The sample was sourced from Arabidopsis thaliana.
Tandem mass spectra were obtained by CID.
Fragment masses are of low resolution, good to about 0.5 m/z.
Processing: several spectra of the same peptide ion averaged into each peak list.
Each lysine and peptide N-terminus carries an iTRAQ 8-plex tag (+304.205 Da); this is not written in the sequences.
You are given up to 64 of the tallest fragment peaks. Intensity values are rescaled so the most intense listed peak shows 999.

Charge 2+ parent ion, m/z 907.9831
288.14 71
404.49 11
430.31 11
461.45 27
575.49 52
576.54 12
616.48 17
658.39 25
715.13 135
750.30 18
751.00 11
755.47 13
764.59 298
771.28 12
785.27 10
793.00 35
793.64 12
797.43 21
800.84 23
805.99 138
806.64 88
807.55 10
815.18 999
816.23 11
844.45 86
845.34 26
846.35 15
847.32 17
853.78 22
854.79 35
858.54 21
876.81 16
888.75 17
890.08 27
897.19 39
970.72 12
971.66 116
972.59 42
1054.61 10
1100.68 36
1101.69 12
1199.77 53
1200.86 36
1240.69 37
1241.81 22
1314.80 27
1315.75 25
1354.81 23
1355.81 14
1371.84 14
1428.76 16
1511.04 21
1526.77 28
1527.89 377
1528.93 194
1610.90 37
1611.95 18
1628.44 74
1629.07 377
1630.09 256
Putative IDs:
#1 GVNPWIEVDGGVTPA (99%)
Modifications: only the fixed ones; Chemical formula: C75[13C]7H127N20[15N]O25; Source protein: Ribulose-5-phosphate-3-epimerase, chloroplastic (RPE, Q9SAU2); Residues: 224-238
Fragment assignments: y3+ (288.14); b2+ (461.45); b3+ (575.49); b3+ M+1 (576.54); y9+ (844.45); y9+ M+1 (845.34); b5+ (858.54); b6+ (971.66); b6+ M+1 (972.59); b7+ (1100.68); b7+ M+1 (1101.69); b8+ (1199.77); b8+ M+1 (1200.86); y12+ (1240.69); y12+ M+1 (1241.81); b9+ (1314.80); b9+ M+1 (1315.75); b12+ (1527.89); b12+ M+1 (1528.93); b13-H2O+ (1610.90); b13+ (1629.07); b13+ M+1 (1630.09)